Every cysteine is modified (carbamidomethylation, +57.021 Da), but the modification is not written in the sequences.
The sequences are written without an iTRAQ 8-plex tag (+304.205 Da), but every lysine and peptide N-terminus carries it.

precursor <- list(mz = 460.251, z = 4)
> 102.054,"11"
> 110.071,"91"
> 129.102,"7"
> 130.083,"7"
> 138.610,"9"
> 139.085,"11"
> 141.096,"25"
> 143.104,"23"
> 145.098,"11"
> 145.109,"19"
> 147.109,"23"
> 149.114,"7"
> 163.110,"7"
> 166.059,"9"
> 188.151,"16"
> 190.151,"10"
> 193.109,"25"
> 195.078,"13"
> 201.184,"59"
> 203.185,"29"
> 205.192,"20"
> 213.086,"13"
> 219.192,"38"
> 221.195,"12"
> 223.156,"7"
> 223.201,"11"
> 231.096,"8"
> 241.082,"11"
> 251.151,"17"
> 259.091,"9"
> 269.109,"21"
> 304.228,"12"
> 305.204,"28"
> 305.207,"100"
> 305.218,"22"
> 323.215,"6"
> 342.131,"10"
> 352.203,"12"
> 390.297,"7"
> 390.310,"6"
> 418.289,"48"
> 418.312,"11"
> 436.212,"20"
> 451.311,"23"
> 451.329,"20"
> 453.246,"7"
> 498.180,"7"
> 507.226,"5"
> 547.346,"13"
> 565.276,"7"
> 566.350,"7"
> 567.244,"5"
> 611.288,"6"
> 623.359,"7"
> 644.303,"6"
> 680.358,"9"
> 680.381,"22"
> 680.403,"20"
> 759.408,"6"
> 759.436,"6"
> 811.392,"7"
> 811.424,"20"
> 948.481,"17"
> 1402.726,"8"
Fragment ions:
451.311  y1
566.350  y2
623.359  y3
680.381  y4
811.424  y5
948.481  y6
418.289  b1
547.346  b2
759.408  b4-H2O
390.297  a1
102.054  imm(E)
110.071  imm(H)
Candidate: IEETLHMGGN[+0.9840]K
Probability: 0.98
Chemical formula: C65[13C]14H132N20[15N]2O25S | Theoretical neutral mass: 1836.9865 Da | Share of listed intensity explained: 25% | Protein match: Uncharacterized protein (Ahy_A06g029141, A0A445CSM1) | Location: 545-555 | Precursor neutral mass: 1836.975 Da | Stretches of unproven order: E3-L5

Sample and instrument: The sample was obtained from Arachis hypogaea. Conditions of this sample: run type: fraction series; material: shell; extract: high-pH reversed-phase peptide fraction; itraq channels: mixed treatment conditions. The enzyme used for digestion was trypsin. Which instrument? TripleTOF 5600.